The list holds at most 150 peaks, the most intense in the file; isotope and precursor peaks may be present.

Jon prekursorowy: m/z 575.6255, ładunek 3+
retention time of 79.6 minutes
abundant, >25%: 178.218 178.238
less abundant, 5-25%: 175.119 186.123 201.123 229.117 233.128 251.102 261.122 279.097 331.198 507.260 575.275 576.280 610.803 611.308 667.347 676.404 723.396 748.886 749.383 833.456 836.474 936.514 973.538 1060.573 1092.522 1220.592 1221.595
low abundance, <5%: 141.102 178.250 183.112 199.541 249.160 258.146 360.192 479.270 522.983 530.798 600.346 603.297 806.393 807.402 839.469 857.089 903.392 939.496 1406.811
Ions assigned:
| m/z | ion |
|---|---|
| 201.123 | a2 |
| 229.117 | b2 |
| 530.798 | y8++ |
| 610.803 | y9++ |
| 611.308 | y9++ M+1 |
| 667.347 | y10++ |
| 723.396 | y5 |
| 748.886 | y11++ |
| 749.383 | y11++ M+1 |
| 806.393 | y12++ |
| 836.474 | y6 |
| 973.538 | y7 |
| 1060.573 | y8 |
| 1220.592 | y9 |
| 1221.595 | y9 M+1 |
Assignment: IDYLC(cam)SHLC(cam)FLRK, confident, 99%
Calculated monoisotopic mass: 1723.8538 Da; Precursor error: +0.5 ppm; Backbone bonds with an ion: 8 of 12

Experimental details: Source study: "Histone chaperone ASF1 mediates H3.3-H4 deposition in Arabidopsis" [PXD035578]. This one is from Arabidopsis thaliana. The sample: strain: Col-0; method: IP-MS, 140 min gradient, Orbitrap. For digestion, trypsin was used. The technique used to fragment the peptides was HCD.